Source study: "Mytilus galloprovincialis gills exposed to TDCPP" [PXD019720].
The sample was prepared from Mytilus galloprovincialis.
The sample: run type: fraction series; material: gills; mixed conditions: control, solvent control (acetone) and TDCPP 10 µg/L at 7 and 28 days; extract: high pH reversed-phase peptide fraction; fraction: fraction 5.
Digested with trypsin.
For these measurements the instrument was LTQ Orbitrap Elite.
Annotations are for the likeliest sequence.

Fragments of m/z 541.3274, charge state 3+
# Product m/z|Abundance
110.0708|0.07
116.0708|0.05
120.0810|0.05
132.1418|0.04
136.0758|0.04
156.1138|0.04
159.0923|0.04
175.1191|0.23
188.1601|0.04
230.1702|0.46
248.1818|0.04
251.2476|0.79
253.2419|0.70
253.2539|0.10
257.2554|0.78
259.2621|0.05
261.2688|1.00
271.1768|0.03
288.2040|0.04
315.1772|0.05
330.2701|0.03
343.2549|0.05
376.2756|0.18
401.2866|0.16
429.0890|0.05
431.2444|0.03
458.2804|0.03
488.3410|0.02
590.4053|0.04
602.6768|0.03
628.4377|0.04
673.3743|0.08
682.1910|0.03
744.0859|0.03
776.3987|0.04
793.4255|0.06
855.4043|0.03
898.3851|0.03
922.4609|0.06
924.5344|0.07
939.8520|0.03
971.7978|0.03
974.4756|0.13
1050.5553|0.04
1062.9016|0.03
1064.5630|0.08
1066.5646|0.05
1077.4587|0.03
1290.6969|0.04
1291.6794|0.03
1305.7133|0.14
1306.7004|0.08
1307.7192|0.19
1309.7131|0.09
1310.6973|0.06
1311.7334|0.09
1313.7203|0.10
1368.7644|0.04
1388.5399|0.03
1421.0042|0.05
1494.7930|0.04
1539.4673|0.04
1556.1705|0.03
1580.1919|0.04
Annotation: Imm-Y = 136.0758; y1 = 175.1191; whole tag = 230.1702; y2-NH3 = 271.1768; y2 = 288.2040; b1 = 343.2549; y3 = 401.2866; y6-NH3 = 776.3987; y6 = 793.4255; y7 = 922.4609
Peptide matches:
1. [+229.1629]-LK[+229.1629]ENYDLLR [probable, 90%]
Formula: C68[13C]8H126N16[15N]2O20; Calculated mass: 1620.9605 Da; Cleavages seen: 6 of 8; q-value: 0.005; Precursor neutral mass: 1620.960 Da; Order not fixed by the main ion series: N4-D6